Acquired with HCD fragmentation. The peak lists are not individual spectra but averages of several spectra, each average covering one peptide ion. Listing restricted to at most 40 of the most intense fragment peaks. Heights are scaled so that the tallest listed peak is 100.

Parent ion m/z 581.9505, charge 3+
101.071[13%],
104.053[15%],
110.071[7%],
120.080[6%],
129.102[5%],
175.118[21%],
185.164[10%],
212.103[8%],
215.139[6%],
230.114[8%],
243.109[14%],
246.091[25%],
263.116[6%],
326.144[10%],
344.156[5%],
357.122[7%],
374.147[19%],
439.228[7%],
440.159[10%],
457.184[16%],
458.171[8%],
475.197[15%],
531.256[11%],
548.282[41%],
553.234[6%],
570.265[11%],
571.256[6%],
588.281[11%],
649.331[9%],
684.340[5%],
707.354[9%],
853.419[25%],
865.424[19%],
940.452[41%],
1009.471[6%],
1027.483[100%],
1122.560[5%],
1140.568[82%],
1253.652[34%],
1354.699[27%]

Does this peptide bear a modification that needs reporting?
Yep: oxidation on M1.

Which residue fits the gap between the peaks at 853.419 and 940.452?
Observed 87.033, residue mass 87.032, matched to serine (S).

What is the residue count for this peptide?
Peptide length = 15 residues.

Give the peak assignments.
175.118 y1, 548.282 y4, 649.331 y5, 853.419 y7, 940.452 y8, 1027.483 y9, 1140.568 y10, 1253.652 y11, 1354.699 y12, 531.256 y4-NH3, 1009.471 y9-H2O, 1122.560 y10-H2O, 326.144 b3-CH4SO, 212.103 internal-QT-H2O, 215.139 internal-TL, 230.114 internal-QT, 243.109 internal-NQ, 344.156 internal-NQT, 101.071 Q immonium, 104.053 M immonium, 120.080 F immonium

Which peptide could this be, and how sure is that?
M(+15.99)NQTLLSSFGTPFER
Match probability: 99%

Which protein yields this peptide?
3,4-dihydroxy-2-butanone 4-phosphate synthase (ribB, P0A7J0), residues 1 to 15.